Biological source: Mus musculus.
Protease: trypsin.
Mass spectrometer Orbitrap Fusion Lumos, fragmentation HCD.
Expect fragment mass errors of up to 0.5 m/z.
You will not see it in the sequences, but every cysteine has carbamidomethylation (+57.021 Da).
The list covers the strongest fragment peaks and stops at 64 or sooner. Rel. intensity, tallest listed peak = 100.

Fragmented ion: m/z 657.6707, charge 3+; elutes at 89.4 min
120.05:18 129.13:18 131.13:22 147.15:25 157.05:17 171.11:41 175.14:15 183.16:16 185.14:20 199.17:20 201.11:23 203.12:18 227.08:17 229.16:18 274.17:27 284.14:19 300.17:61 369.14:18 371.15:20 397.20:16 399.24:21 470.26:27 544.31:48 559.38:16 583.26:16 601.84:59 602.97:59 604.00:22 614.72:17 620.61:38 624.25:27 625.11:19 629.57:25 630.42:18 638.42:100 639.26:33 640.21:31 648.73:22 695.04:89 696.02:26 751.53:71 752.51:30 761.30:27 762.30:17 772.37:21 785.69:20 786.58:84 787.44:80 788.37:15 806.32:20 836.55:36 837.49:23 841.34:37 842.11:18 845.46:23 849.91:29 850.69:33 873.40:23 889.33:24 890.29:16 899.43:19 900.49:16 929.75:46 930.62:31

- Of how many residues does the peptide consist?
  18 amino acid residues.

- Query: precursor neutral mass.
  The expression (m/z − 1.00728) × 3 evaluates to 1969.990 Da.

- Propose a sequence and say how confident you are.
  LGEVALLASIDQHCSTTR (0.99)

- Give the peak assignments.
  157.05: y1-H2O
171.11: b2
175.14: y1
300.17: b3
399.24: b4
470.26: b5
559.38: y9++
583.26: b6
602.97: y10++
624.25: y5
638.42: y11++
695.04: y12++
751.53: y13++
761.30: y6
836.55: y15++
889.33: y7
890.29: y7 iso1
899.43: b17++
929.75: y17++

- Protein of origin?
  F-box only protein 10 (Fbxo10, Q7TQF2), residues 161 to 178.

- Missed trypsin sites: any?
  None present.

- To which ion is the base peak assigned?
  m/z 638.42 represents y11++, namely the last 11 residues (ASIDQHCSTTR), charge 2+.